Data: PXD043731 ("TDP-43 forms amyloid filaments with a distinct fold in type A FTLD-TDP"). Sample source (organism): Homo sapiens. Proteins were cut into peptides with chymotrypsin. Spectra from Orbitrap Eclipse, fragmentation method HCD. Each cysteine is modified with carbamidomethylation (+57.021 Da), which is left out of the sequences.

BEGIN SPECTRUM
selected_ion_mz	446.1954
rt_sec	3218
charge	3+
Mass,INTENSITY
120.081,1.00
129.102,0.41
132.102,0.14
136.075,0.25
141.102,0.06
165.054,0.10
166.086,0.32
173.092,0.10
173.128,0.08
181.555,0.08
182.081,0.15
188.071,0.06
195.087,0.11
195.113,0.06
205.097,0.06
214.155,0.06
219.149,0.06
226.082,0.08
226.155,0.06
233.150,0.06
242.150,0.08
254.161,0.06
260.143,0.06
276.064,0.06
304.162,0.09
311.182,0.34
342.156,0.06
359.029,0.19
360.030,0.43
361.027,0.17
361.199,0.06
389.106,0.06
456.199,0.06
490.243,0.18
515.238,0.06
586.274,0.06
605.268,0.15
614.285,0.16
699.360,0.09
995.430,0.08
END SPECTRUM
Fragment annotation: 361.199 [y2+]; 490.243 [y3+]; 605.268 [y4+]; 995.430 [y7+]; 205.097 [b2+]; 342.156 [b3+]; 456.199 [b4+]; 120.081 [imm. F]
Potential peptides:
  FGHNFEDERW | 99%
Modified residues: none; Theoretical neutral mass: 1335.5632 Da; Precursor mass error: +0.8 ppm; Intensity explained: 28%; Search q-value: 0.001; From protein: DmX-like protein 1 (DMXL1, Q9Y485); Protein positions: 1668-1677; Residues whose order the peaks leave open: F1-G2, F5-E6, R9-W10